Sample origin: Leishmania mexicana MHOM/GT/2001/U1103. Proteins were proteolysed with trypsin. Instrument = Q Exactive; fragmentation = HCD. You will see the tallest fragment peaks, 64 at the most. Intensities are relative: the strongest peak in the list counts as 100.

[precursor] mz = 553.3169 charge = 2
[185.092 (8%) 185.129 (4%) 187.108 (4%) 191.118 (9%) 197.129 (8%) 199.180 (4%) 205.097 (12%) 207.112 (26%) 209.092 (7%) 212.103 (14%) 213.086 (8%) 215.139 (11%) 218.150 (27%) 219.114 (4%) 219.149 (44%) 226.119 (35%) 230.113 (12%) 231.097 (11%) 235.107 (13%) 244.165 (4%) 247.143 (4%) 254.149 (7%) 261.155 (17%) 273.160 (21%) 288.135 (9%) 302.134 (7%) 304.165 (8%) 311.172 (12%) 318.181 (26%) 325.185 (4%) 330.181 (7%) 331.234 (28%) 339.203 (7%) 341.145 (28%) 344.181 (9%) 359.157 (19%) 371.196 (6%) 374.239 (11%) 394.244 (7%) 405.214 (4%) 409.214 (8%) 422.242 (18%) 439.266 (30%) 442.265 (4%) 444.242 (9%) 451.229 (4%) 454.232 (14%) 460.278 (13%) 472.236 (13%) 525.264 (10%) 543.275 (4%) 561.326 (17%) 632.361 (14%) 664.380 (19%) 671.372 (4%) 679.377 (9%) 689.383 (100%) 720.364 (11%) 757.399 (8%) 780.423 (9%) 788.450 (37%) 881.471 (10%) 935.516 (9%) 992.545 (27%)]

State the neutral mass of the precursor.
The neutral mass is 1104.619 Da, from (m/z − 1.00728) × 2.

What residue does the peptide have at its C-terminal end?
Lysine, K.

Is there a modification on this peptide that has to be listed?
The answer is no.

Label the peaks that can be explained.
212.103 internal GAT-18 | 218.150 y2 | 230.113 internal GAT | 302.134 internal ATE | 304.165 internal GFV | 318.181 b3 | 331.234 y3 | 344.181 internal TEL | 359.157 internal GATE | 442.265 y4-18 | 460.278 y4 | 561.326 y5 | 632.361 y6 | 671.372 y7-18 | 689.383 y7 | 788.450 y8 | 935.516 y9 | 992.545 y10

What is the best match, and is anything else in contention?
IGFVGATELAK [0.99]

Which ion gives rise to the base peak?
You are looking at y7 at m/z 689.383, which corresponds to the last 7 residues (GATELAK), charge 1+.

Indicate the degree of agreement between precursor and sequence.
m/z (calc) = 553.3162; error = +1.2 ppm.